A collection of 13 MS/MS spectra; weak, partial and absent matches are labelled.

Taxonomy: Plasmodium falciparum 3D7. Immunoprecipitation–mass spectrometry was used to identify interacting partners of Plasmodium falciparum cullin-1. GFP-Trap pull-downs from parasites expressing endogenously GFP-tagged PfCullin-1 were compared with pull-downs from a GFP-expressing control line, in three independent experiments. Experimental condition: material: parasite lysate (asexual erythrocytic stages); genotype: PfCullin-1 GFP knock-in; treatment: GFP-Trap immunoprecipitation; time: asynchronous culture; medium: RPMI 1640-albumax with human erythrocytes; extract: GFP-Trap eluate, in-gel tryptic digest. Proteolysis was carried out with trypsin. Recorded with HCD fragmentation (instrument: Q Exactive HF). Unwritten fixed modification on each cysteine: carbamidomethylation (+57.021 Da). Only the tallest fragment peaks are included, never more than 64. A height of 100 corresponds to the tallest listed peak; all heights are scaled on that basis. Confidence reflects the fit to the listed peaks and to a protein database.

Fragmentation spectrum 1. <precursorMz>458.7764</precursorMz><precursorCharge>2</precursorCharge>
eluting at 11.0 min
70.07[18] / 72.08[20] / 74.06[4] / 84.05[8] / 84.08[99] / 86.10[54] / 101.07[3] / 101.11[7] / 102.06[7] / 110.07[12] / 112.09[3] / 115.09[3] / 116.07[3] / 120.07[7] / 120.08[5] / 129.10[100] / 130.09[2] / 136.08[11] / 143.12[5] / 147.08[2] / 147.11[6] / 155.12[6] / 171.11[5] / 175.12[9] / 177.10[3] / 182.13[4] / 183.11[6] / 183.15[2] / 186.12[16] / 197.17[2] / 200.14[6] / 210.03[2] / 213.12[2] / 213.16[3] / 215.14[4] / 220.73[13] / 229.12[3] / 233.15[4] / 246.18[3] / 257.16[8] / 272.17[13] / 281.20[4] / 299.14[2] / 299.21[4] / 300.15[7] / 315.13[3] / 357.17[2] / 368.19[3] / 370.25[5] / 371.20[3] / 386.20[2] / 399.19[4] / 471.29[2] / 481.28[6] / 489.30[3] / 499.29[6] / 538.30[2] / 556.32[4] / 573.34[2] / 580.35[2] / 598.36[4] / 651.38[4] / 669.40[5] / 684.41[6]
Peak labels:
147.11	y1 +K
257.16	b2 +KQ
556.32	b5 +VEA
669.40	b6 +I
129.10	y1-H2O
130.09	y1-NH3
538.30	b5-H2O
651.38	b6-H2O
101.11	a1
72.08	imm V
74.06	imm T
84.05	imm E-H2O
84.08	imm K-NH3
86.10	imm L/I
101.07	imm Q
102.06	imm E
Rank 1: KQVEAITK, weak, 40%
Observed mass: 915.538 Da

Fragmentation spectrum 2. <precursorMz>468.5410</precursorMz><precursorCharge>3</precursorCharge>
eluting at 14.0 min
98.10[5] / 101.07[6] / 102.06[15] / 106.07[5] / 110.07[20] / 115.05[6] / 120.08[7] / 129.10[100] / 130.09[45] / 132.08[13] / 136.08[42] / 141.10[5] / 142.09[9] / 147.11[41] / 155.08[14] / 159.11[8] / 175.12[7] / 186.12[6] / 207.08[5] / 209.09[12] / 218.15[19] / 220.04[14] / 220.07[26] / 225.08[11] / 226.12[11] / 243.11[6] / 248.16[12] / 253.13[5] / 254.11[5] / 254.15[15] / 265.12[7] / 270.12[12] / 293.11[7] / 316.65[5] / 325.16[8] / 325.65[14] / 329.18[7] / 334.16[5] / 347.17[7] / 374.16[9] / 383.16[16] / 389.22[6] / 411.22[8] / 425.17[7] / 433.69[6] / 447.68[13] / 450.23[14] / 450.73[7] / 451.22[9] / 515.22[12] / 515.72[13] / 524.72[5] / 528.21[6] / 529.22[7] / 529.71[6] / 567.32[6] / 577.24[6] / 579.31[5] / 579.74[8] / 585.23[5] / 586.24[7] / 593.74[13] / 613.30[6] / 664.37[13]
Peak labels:
147.11	y1 +K
218.15	y2 +A
524.72	y9²⁺
243.11	b2 +NQ
383.16	b7²⁺
447.68	b8²⁺ +E
529.22	b9²⁺ +Y
593.74	b10²⁺ +E
129.10	y1-H2O
130.09	y1-NH3
329.18	y3-H2O
515.72	y9-H2O²⁺
374.16	b7-H2O²⁺
585.23	b10-NH3²⁺
101.07	imm Q
102.06	imm E
136.08	imm Y
Rank 1: NQLAGKDEYEAK, carrying a calcium ion in place of two protons (+37.947 Da) at an undetermined site, strong, 90%
Observed mass: 1402.601 Da

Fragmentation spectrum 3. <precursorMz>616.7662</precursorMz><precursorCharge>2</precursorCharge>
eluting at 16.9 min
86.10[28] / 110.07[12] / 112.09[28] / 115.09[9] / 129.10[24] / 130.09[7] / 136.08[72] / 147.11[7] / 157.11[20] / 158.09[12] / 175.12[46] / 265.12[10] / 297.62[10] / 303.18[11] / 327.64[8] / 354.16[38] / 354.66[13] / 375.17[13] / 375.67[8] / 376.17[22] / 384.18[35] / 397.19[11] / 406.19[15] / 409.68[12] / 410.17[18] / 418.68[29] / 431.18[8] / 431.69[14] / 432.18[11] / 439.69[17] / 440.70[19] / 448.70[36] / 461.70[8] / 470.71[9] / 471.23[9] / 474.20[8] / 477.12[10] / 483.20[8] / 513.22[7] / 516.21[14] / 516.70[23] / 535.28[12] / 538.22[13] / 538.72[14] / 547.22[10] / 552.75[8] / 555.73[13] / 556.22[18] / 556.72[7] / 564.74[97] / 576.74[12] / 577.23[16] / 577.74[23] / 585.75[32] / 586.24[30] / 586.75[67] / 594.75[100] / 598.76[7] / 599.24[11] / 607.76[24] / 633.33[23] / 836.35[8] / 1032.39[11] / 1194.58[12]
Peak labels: no assignments
Rank 1: no confident match
Observed mass: 1231.518 Da

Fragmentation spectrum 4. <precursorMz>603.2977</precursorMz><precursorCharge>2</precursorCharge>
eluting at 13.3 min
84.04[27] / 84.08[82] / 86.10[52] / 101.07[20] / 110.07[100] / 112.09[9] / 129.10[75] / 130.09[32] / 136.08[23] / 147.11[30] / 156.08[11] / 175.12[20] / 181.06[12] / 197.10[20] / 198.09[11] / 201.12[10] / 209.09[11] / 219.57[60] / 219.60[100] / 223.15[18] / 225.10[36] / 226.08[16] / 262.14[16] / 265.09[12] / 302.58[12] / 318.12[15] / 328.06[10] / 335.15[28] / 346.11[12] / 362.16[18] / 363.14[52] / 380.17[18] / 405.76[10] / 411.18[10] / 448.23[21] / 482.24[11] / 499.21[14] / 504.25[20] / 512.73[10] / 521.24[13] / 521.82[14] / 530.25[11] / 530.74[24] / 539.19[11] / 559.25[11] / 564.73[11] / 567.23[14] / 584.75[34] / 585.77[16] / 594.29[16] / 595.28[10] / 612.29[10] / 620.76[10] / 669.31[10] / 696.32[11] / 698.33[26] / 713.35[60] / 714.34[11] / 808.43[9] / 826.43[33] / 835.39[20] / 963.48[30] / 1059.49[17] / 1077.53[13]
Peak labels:
147.11	y1 +K
499.21	y4 +TND[Cation:Na]
612.29	y5 +I
713.35	y6 +T
826.43	y7 +I
963.48	y8 +H
482.24	y8²⁺
1077.53	y9 +N
380.17	b3 +QNH
594.29	b5 +IT
808.43	b7 +IT
1059.49	b9 +ND[Cation:Na]
530.25	b9²⁺
129.10	y1-H2O
130.09	y1-NH3
595.28	y5-NH3
696.32	y6-NH3
225.10	b2-H2O
226.08	b2-NH3
362.16	b3-H2O
363.14	b3-NH3
521.24	b9-H2O²⁺
101.07	a1
84.04	imm Q-NH3
84.08	imm K-NH3
86.10	imm L/I
110.07	imm H
Rank 1: QNHITITNDK, carrying a sodium ion in place of a proton (+21.982 Da) at an undetermined site, strong, 90%
Observed mass: 1204.581 Da

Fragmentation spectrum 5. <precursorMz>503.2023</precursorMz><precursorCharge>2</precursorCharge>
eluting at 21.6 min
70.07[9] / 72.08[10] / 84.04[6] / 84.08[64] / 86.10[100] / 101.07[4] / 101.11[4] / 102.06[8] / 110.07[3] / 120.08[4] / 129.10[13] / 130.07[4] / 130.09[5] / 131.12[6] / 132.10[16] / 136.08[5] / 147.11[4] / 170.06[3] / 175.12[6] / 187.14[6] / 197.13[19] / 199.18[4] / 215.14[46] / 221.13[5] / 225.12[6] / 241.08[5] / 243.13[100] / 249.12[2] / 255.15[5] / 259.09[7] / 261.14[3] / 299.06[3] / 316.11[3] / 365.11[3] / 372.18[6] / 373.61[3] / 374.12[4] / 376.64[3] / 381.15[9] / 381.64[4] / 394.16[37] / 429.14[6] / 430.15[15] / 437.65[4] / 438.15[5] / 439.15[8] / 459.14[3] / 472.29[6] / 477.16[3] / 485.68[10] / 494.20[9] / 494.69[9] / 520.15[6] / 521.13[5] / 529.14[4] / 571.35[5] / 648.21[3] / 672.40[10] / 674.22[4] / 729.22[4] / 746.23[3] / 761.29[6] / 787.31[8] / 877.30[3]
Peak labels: no assignments
Rank 1: no reliable match
Observed mass: 1004.390 Da

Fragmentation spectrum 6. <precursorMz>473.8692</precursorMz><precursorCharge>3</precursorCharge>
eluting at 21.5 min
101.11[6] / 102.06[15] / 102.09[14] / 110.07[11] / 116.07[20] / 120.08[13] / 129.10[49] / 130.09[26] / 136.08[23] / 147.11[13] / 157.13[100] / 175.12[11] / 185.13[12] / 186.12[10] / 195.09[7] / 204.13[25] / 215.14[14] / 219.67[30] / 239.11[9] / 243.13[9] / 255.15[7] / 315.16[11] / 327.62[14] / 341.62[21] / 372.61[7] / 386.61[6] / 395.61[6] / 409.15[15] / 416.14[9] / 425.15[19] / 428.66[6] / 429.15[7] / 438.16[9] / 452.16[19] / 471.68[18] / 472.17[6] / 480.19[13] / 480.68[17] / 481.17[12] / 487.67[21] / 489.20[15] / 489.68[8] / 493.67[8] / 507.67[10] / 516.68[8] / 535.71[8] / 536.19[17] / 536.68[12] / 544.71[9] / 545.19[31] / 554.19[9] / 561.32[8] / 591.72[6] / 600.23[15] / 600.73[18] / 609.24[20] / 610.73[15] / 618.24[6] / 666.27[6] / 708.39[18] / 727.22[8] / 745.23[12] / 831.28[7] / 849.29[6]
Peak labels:
147.11	y1 +K
204.13	y2 +G
618.24	y10²⁺
185.13	b2 +AL
129.10	y1-H2O
130.09	y1-NH3
186.12	y2-H2O
315.16	y3-H2O
544.71	y9-H2O²⁺
609.24	y10-H2O²⁺
666.27	y11-NH3²⁺
157.13	a2
101.11	imm K
102.06	imm E
136.08	imm Y
Rank 1: ALEESNYELEGK plus a calcium ion in place of two protons (+37.947 Da), site not determined, weak, 40%
Observed mass: 1418.586 Da

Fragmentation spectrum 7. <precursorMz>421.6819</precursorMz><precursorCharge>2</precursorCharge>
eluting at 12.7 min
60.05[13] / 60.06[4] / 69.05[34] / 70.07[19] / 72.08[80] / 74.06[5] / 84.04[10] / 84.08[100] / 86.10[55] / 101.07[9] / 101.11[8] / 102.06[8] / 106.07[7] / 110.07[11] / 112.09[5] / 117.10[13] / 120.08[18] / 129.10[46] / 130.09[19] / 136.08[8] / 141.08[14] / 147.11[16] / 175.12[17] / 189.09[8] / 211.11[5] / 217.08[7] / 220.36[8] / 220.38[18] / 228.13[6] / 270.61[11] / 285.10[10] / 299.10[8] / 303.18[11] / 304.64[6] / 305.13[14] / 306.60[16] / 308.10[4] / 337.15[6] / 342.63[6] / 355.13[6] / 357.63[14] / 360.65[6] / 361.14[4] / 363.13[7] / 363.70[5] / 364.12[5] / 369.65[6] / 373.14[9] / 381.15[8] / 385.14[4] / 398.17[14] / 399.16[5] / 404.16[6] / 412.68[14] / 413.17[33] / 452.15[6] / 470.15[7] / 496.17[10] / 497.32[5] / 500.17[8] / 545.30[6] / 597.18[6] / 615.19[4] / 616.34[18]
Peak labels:
147.11	y1 +K
217.08	b2 +SE
597.18	b5 +ID[Cation:Ca]N
129.10	y1-H2O
130.09	y1-NH3
496.17	y4-NH3
304.64	y5-H2O²⁺
305.13	y5-NH3²⁺
369.65	y6-NH3²⁺
60.05	a1
189.09	a2
412.68	parent-H2O²⁺
413.17	parent-NH3²⁺
72.08	imm V
84.04	imm E-H2O
84.08	imm K-NH3
86.10	imm L/I
101.11	imm K
102.06	imm E
Rank 1: SEIDNVK, carrying a calcium ion in place of two protons (+37.947 Da) at an undetermined site, very weak, 30%
Observed mass: 841.349 Da

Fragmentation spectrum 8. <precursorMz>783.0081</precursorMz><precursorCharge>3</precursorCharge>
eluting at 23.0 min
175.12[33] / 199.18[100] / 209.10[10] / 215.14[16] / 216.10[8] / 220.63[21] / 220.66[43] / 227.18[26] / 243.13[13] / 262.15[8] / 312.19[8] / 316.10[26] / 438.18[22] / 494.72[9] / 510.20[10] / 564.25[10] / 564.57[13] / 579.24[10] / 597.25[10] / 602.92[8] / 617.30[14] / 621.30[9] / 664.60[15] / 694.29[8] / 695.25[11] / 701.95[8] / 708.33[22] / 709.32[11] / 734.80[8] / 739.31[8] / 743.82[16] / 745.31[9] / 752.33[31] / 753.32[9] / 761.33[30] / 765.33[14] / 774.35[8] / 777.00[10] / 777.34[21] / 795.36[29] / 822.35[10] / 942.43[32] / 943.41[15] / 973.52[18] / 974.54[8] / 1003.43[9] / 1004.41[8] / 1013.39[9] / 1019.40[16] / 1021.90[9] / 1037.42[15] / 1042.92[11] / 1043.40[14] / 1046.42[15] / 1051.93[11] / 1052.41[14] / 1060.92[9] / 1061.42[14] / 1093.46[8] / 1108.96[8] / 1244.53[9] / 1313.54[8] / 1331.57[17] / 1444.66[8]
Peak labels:
175.12	y1 +R
262.15	y2 +S
621.30	y6
708.33	y7 +S
795.36	y8 +S
942.43	y9 +F
1331.57	y13
1444.66	y14 +L
1060.92	y20²⁺
745.31	y21³⁺ +L
227.18	b2 +LL
695.25	b6
1051.93	y20-H2O²⁺
1052.41	y20-NH3²⁺
1108.96	y21-NH3²⁺
694.29	b13-H2O²⁺
199.18	a2
777.00	parent-H2O³⁺
777.34	parent-NH3³⁺
1061.42	y20²⁺ M+1
Rank 1: LLEGEDAHLSSSQFSSGSQSSR with a calcium ion in place of two protons (+37.947 Da) (unlocalised), strong, 90%
Observed mass: 2346.002 Da

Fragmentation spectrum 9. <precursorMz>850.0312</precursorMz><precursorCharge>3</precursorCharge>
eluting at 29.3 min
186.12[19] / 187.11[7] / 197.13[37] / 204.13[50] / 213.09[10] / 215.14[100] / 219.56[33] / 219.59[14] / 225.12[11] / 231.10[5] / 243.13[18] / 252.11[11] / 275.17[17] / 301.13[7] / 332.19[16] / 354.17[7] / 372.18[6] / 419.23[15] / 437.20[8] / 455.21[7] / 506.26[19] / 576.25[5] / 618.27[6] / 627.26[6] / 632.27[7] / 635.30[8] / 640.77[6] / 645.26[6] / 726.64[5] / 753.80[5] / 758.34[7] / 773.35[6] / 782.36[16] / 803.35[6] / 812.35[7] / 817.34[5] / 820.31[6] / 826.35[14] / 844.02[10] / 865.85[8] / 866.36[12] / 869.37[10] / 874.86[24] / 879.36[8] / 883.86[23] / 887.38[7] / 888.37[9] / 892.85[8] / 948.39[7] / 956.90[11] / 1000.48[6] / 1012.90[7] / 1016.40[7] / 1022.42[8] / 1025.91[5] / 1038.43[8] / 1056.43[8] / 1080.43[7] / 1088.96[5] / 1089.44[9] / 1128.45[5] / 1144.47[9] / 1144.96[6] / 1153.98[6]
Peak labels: no assignments
Rank 1: not identified
Observed mass: 2547.072 Da

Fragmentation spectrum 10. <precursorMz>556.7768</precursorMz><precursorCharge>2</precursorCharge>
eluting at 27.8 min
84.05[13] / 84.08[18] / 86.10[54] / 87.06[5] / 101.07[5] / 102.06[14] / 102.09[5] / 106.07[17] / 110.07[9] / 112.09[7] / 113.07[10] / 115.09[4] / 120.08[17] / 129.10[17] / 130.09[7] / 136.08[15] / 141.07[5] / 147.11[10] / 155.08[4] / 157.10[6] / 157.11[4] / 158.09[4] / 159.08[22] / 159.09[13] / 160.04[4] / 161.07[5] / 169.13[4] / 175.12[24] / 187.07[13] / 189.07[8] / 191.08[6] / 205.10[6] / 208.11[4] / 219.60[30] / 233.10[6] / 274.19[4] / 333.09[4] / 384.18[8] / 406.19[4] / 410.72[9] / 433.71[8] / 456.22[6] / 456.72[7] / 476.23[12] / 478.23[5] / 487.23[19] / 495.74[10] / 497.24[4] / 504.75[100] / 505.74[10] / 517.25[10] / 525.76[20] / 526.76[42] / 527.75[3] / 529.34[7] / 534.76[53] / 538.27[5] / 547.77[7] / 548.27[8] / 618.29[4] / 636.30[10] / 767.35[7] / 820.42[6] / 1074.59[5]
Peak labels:
175.12	y1 +R
274.19	y2 +V
529.34	y5 +AAI
233.10	b2 +TM
157.11	y1-H2O
158.09	y1-NH3
497.24	y9-H2O²⁺
205.10	a2
547.77	parent-H2O²⁺
548.27	parent-NH3²⁺
86.10	imm L/I
112.09	imm R-NH3
Rank 1: TMAIEAAIVR and a calcium ion in place of two protons (+37.947 Da), position not fixed by the fragments, very weak, 35%
Observed mass: 1111.539 Da

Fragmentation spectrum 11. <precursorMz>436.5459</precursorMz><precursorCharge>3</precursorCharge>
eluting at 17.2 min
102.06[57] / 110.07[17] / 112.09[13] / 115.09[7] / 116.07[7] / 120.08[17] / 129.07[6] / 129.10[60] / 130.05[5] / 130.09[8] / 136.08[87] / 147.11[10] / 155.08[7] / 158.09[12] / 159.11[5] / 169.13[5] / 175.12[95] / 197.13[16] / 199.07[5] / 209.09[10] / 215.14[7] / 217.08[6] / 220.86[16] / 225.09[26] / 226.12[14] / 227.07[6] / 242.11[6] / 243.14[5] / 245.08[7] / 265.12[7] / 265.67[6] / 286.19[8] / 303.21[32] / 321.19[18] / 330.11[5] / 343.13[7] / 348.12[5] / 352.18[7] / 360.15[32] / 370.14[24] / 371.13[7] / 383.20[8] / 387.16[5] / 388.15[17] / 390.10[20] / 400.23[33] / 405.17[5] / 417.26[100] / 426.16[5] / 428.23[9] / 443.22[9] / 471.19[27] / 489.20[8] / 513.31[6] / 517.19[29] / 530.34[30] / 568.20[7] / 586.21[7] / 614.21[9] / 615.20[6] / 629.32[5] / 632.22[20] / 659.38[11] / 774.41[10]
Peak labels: no assignments
Rank 1: none found
Observed mass: 1306.616 Da

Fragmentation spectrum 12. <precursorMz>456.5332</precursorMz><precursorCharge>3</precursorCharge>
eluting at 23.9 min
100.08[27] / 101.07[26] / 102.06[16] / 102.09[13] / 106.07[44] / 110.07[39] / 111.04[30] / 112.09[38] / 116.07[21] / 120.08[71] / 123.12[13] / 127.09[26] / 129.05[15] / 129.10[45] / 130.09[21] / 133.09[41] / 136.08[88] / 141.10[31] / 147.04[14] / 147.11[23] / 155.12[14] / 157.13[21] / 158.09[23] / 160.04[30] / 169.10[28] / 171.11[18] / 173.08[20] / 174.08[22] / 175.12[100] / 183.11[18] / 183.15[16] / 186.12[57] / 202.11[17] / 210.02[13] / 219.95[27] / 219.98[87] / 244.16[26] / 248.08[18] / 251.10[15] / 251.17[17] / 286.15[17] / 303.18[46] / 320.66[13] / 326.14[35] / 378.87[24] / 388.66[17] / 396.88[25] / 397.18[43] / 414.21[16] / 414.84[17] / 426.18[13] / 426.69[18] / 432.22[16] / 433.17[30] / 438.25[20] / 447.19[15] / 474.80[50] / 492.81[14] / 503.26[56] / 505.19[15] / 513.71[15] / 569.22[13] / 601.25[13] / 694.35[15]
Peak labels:
175.12	y1 +R
303.18	y2 +Q
432.22	y3 +E
503.26	y4 +A
513.71	y9²⁺
158.09	y1-NH3
286.15	y2-NH3
414.21	y3-H2O
569.22	y10-NH3²⁺
694.35	b7-H2O
186.12	a2
101.07	imm Q
102.06	imm E
112.09	imm R-NH3
Rank 1: NVQDAIADAEQR and a potassium ion in place of a proton (+37.956 Da), position not fixed by the fragments, weak, 40%
Observed mass: 1366.578 Da

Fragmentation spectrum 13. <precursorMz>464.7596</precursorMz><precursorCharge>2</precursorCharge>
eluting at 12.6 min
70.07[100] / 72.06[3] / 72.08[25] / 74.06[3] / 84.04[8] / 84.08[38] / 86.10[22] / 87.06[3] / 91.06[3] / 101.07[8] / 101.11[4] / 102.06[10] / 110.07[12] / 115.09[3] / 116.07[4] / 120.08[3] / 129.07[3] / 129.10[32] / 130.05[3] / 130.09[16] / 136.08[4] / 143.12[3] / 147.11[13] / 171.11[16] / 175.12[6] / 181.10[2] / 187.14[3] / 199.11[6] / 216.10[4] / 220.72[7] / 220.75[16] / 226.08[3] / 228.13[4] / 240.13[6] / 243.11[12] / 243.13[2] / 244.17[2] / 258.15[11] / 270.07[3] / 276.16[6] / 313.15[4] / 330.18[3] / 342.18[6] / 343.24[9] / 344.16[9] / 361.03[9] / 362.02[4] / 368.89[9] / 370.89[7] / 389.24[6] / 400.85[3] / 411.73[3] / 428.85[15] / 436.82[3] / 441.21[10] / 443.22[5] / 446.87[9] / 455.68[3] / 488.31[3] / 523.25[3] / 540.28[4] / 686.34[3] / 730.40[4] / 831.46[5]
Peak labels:
147.11	y1 +K
276.16	y2 +E
389.24	y3 +I
488.31	y4 +V
730.40	y6 +NQ
831.46	y7 +T
199.11	b2 +PT
313.15	b3 +N
441.21	b4 +Q
540.28	b5 +V
129.10	y1-H2O
130.09	y1-NH3
258.15	y2-H2O
181.10	b2-H2O
523.25	b5-NH3
171.11	a2
216.10	internal-TN
228.13	internal-QV
243.11	internal-NQ
243.13	internal-IE
342.18	internal-NQV
344.16	internal-TNQ
443.22	internal-TNQV
70.07	imm P
72.08	imm V
74.06	imm T
84.04	imm E-H2O
84.08	imm K-NH3
86.10	imm L/I
87.06	imm N
101.07	imm Q
101.11	imm K
102.06	imm E
Rank 1: PTNQVIEK, very strong, 99%
Mods: none
Explained intensity: 71%
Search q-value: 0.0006
Observed mass: 927.505 Da